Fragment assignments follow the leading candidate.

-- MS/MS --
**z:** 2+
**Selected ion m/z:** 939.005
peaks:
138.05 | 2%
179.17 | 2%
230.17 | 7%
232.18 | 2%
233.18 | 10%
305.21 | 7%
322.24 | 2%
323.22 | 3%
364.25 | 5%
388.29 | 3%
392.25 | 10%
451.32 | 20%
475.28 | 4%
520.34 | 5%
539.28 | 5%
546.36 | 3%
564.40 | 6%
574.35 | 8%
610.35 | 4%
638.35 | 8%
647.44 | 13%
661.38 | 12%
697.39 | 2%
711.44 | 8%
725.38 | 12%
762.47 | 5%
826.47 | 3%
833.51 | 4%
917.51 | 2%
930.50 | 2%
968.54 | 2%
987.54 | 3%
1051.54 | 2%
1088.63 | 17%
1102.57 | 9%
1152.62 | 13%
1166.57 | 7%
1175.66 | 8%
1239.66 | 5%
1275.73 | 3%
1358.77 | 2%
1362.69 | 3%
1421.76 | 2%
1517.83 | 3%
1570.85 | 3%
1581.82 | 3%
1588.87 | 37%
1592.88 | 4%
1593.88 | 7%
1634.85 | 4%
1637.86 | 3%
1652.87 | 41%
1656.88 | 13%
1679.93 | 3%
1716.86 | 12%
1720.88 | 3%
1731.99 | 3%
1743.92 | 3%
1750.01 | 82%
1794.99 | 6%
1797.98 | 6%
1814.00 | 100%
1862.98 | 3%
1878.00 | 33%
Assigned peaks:
451.32: y1+
1088.63: y8-CH4SO+
647.44: y3-CH4SO+
1152.62: y8+
661.38: b4-CH4SO+
725.38: b4+
392.25: b1+
1102.57: b9-CH4SO+
638.35: b3+
711.44: y3+
1175.66: y9-CH4SO+
574.35: b3-CH4SO+
305.21: intact tag
1166.57: b9+
564.40: y2+
1239.66: y9+
762.47: y4-CH4SO+
539.28: b2+
364.25: a1+
475.28: b2-CH4SO+
833.51: y5-CH4SO+
610.35: a3+
1362.69: b11-CH4SO+
987.54: b8-CH4SO+
826.47: y4+
1421.76: y11-CH4SO+
968.54: y6+
1051.54: b8+
930.50: precursor-NH3++
697.39: a4+
Match: (tmtpro)-SM(ox)VSPSAADM(ox)LK(tmtpro)
ID confidence: 0.99
Runners-up: -
Formula: C67[13C]14H139N15[15N]4O26S2
Intensity explained: 34%
Cleavages seen: 9 of 11
Protein's organism: Python bivittatus
Measured neutral mass: 1875.995 Da

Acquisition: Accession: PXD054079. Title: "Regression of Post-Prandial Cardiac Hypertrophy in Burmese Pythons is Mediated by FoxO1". Taxon: Python bivittatus. Experimental condition: material: heart ventricle tissue; mixed: pooled feeding timepoints (TMT multiplex). Digestion was done with trypsin. Recorded on Q Exactive HF-X. Charge deconvolution was applied to those fragments whose charge was readable.